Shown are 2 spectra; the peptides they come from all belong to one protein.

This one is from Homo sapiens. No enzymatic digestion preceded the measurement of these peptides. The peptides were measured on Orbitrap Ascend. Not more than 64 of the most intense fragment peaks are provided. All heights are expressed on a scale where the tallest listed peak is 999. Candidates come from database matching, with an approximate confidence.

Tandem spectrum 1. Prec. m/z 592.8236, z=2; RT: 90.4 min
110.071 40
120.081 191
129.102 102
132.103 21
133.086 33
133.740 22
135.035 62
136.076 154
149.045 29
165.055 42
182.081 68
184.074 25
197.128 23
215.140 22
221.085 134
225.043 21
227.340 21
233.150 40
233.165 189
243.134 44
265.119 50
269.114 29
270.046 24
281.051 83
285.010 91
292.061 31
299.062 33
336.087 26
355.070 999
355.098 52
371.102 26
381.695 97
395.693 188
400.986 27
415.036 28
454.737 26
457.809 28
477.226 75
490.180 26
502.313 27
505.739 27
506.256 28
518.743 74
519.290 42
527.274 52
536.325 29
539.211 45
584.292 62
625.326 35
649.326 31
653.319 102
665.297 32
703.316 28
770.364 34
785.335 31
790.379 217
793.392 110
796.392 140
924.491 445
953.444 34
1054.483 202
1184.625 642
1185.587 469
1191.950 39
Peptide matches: {"FLKFKEMEL": "99%"}
Annotation: 120.081: imm. F, 132.103: y1, 233.165: a2, 243.134: y2-H2O, 519.290: y8++, 527.274: b8++, 536.325: b4, 649.326: y5, 796.392: y6, 924.491: b7

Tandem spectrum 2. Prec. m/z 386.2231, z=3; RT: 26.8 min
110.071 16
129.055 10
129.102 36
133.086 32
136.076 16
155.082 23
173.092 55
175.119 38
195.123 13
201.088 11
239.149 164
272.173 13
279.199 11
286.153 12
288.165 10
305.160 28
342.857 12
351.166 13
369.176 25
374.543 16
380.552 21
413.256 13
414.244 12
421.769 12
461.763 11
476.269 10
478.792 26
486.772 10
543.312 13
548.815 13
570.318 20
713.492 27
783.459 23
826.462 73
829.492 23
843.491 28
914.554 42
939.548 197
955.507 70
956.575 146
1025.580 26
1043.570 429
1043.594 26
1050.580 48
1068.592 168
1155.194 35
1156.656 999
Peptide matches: {"AENERLRRL": "99%"}
Annotation: 173.092: a2, 201.088: b2, 279.199: y4++, 380.552: precursor-NH3+++, 413.256: y6-NH3++, 421.769: y6++, 478.792: y7++, 543.312: y8++, 713.492: y5, 939.548: y7-NH3, 956.575: y7, 1068.592: y8-NH3, 1156.656: precursor

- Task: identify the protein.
  Plectin (PLEC, Q15149).